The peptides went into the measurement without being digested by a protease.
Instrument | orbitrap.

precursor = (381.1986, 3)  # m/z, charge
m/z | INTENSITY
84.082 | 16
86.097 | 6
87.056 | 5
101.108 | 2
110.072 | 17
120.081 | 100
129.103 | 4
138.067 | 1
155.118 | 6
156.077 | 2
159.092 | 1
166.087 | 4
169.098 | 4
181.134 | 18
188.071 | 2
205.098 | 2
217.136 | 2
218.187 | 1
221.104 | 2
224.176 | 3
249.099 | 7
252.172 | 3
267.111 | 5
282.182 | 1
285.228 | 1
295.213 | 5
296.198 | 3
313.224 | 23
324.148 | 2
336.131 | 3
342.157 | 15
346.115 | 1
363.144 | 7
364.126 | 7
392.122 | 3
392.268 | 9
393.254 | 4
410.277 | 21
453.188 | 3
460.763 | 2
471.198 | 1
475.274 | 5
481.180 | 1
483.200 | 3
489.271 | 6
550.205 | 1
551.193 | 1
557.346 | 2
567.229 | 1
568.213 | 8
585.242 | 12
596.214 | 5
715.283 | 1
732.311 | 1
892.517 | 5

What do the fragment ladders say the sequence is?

In neutral form, the 3+ precursor at m/z 381.1986 has a mass of 1140.574 Da.

y ions in order from the C-terminus, measured from water plus a proton (19.018):
y1 205.098: +186.080 = W
y2 342.157: +137.059 = H
y3 471.198: +129.041 = E
y4 585.242: +114.044 = N
y5 732.311: +147.069 = F
Delta mass, final y ion to intact peptide (MH+): 409.27 = an unresolved gap

b series, reading in from the N-terminus, initial value a proton (1.007):
b ion 313.224: +312.217 = tentatively R + R
b ion 410.277: +97.053 = P
b ion 557.346: +147.069 = F

From these steps alone: <312.217>PFNEHW.

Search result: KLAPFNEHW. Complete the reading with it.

312.217 Da is KLA, whose residues add up to 312.216.
The peptide's calculated mass is 1140.572 Da.

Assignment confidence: near certain, 99%
Assignments: Imm-F at 120.081 | b3 at 313.224 | b4 at 410.277 | Imm-H at 110.072 | Imm-K-NH3 at 84.082 | y2 at 342.157 | y4 at 585.242 | b4-H2O at 392.268 | y4-NH3 at 568.213 | internal-EH-H2O at 249.099 | Imm-L/I at 86.097 | Imm-N at 87.056 | b3-H2O at 295.213 | internal-EH at 267.111 | internal-AP at 169.098 | b4-NH3 at 393.254 | b3-NH3 at 296.198 | y3-H2O at 453.188 | b2-H2O at 224.176 | b5 at 557.346 | y1 at 205.098 | a1 at 101.108 | y2-H2O at 324.148 | y5-NH3 at 715.283 | internal-LAP at 282.182 | y4-H2O at 567.229 | y3 at 471.198 | y5 at 732.311 | a3 at 285.228 | Imm-W at 159.092